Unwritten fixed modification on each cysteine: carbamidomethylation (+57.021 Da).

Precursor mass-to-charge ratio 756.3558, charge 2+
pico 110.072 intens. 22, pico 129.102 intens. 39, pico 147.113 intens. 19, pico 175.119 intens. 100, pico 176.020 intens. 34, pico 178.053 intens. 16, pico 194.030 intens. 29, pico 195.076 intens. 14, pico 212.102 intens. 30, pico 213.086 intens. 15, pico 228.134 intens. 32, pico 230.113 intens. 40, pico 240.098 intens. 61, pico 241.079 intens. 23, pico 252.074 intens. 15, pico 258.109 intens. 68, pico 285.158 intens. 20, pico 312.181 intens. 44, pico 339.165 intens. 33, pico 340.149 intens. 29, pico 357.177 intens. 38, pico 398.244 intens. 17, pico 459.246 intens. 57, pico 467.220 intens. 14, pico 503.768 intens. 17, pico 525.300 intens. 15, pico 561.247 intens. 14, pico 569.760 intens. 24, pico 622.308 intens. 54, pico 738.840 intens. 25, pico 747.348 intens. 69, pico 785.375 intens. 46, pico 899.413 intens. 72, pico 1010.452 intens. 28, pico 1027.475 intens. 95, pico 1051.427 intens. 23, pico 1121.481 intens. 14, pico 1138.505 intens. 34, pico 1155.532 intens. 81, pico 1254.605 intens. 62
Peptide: QEVQQNYYFHR
Estimated confidence: 99%
Also possible: none found
PTMs: none
Chemical formula: C68H94N20O20
Monoisotopic mass: 1510.6953 Da
Matched intensity: 76%
Backbone bonds with an ion: 9 of 10
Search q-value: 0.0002
Source protein: Uncharacterized protein (GEV33_011200, A0A8J6HC23)
Organism: Tenebrio molitor
Measured neutral mass: 1510.697 Da
Order taken from the database: Q1-E2
What each peak is:
ion	m/z
y1	175.12
y2	312.18
y3	459.25
y4	622.31
y5	785.38
y6	899.41
y7	1027.48
y8	1155.53
y9	1254.61
b2	258.11
b3	357.18
y7-NH3	1010.45
y8-NH3	1138.51
y8-NH3^2	569.76
b2-H2O	240.10
b2-NH3	241.08
b3-H2O	339.17
b3-NH3	340.15
b4-H2O	467.22
a2	230.11
precursor-H2O^2	747.35
VQ internal	228.13
H immonium	110.07

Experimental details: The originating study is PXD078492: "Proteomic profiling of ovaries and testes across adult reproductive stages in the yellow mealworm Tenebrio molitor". The sample analysed here came from Tenebrio molitor. Experimental condition: material: ovary; time: 1 days post-eclosion. The digesting enzyme was trypsin. Instrument: Q Exactive HF, HCD.